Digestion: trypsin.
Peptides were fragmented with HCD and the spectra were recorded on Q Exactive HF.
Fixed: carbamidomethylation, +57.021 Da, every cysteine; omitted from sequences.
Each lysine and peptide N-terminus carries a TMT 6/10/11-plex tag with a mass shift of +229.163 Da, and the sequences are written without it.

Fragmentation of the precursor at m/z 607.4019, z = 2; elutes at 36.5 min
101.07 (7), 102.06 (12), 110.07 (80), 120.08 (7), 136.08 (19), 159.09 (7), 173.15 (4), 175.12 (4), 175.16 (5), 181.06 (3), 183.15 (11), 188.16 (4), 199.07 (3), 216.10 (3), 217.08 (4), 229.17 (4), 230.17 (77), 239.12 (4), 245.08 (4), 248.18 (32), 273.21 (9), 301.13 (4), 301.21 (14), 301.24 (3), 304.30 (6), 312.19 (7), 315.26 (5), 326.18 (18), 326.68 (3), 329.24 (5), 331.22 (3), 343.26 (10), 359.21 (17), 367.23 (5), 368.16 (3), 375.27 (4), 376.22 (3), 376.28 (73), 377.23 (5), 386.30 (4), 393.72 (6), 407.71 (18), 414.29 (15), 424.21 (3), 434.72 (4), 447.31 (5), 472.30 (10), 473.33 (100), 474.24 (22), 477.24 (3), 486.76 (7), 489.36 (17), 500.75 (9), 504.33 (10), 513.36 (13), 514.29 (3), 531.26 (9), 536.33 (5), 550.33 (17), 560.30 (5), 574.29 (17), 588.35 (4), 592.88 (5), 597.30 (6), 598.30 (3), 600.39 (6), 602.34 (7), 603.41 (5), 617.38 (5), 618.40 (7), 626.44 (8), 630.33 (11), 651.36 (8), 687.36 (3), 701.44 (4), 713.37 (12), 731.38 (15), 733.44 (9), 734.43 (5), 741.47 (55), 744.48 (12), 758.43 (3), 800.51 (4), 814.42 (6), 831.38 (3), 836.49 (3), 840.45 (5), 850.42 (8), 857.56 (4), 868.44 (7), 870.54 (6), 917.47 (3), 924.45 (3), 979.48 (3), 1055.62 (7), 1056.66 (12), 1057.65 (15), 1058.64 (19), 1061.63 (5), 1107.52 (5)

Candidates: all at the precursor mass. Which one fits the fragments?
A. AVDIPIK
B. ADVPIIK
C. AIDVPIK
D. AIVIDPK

D; AIVIDPK.

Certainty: 0.99
Identified fragments:
whole tag: 230.17
a(1): 273.21
b(1): 301.21
y(1): 376.28
a(2): 386.30
b(2): 414.29
y(2): 473.33
b(3): 513.36
y(3): 588.35
b(4): 626.44
y(4): 701.44
b(5): 741.47
y(5): 800.51